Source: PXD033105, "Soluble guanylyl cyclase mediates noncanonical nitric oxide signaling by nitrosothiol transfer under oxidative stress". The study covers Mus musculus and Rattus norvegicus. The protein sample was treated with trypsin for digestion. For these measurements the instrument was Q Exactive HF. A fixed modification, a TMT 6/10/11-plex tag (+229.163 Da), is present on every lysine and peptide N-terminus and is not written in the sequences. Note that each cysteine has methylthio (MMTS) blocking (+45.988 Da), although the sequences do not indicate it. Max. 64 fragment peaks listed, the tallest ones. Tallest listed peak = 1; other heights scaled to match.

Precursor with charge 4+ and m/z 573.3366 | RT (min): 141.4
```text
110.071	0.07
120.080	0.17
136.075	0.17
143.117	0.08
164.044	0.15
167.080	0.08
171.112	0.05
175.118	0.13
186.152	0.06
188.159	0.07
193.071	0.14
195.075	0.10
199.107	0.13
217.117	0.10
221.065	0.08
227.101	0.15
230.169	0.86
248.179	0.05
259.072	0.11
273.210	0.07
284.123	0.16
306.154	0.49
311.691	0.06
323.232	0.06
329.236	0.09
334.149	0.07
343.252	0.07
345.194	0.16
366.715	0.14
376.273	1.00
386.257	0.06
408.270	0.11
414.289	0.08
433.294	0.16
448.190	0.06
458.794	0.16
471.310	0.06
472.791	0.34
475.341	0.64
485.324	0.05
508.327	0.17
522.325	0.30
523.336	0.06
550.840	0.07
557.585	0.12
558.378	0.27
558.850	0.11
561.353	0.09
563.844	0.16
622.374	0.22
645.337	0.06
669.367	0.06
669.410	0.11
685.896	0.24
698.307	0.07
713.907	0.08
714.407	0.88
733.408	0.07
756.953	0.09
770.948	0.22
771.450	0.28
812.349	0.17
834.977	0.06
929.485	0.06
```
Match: DLKEVTPEGLQM[Oxidation]VK
Reliability: 0.99
Modifications: oxidation on M12
Formula: C93[13C]12H179N20[15N]3O30S
Precursor error: -2.2 ppm
Share of listed intensity explained: 59%
Bonds covered: 10 of 13
Measured neutral mass: 2289.317 Da
Fragment matches: 376.273 = y1, 475.341 = y2, 622.374 = y3, 311.691 = y3^2, 345.194 = b1, 408.270 = b3^2, 472.791 = b4^2, 522.325 = b5^2, 685.896 = b8^2, 714.407 = b9^2, 770.948 = b10^2, 834.977 = b11^2, 558.378 = y3-CH4SO, 733.408 = y4-NH3, 563.844 = b6-H2O^2, 143.117 = internal GL-CO, 171.112 = internal GL, 199.107 = internal TP, 227.101 = internal PE, 284.123 = internal PEG, 230.169 = tag ion, 771.450 = b10^2 13C